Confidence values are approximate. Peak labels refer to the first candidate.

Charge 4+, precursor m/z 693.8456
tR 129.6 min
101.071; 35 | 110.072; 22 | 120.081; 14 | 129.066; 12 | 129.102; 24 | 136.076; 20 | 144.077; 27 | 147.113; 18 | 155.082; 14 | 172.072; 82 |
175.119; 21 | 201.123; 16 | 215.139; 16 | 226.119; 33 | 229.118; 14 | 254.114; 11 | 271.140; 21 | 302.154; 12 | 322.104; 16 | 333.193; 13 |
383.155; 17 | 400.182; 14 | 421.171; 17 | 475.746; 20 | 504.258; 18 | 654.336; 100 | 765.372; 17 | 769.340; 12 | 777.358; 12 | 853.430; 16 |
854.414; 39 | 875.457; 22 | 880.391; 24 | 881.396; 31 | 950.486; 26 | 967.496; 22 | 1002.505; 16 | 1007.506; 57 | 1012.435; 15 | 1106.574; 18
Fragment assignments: {"147.113": "y1 +K", "333.193": "y2 +W", "654.336": "y5 +PSH", "853.430": "y7 +AQ", "950.486": "y8 +P", "475.746": "y8 2+", "1007.506": "y9 +G", "504.258": "y9 2+", "1106.574": "y10 +V", "172.072": "b1 +[Carbamyl]-Q", "271.140": "b2 +V", "400.182": "b3 +E", "777.358": "b13 2+", "129.102": "y1-H2O", "765.372": "y6-NH3", "254.114": "b2-NH3", "383.155": "b3-NH3", "144.077": "a1", "155.082": "int GP", "201.123": "int VT", "226.119": "int QP", "229.118": "int VE", "101.071": "imm(Q)", "110.072": "imm(H)"}
Proposed peptide: [Carbamyl]-QVEVTVHKGDEC[Carbamidomethyl]QLVGPAQPSHWK
Reliability: 90%
Modifications: carbamylation on the N-terminus and carbamidomethylation on C12 | Formula: C120H186N36O38S | Explained intensity: 68% | Cleavages seen: 11 of 23 | From protein: Plectin (PLEC, Q15149) | Protein positions: 954-977 | Organism: Homo sapiens

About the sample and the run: The sample is from Homo sapiens. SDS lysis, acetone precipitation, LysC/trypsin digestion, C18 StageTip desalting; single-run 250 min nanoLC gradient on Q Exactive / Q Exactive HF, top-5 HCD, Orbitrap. Sample conditions: material: cell line; strain: KURAMOCHI. Enzymatic digestion was performed using trypsin. Method used for fragmentation: HCD.